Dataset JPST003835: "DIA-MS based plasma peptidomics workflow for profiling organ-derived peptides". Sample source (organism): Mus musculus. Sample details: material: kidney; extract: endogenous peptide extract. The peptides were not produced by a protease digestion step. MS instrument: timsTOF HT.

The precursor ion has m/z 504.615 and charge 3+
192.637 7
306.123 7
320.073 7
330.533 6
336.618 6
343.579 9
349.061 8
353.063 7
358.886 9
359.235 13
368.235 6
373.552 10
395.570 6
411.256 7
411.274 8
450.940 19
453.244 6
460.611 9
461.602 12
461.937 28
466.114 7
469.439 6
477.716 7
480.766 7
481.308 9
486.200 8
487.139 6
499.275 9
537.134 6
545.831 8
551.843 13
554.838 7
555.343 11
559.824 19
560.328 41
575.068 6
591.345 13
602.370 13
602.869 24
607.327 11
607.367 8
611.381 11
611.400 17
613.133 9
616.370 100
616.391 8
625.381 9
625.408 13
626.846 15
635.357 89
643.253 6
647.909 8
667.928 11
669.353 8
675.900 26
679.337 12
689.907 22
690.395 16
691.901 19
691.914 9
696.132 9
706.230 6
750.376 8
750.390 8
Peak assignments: 616.370 is b10++, 635.357 is y10++, 689.907 is b11++, 559.824 is b9++, 691.901 is y11++, 626.846 is y10-NH3++, 625.408 is b5, 679.337 is y5, 461.602 is y11+++, 750.376 is y6, 607.367 is b10-H2O++
Rank 1: [+42.0106]-SILRIHAREIFD
Probability: 99%
Runners-up: nothing close
PTMs: acetylation on the N-terminus | Chemical formula: C68H110N20O19 | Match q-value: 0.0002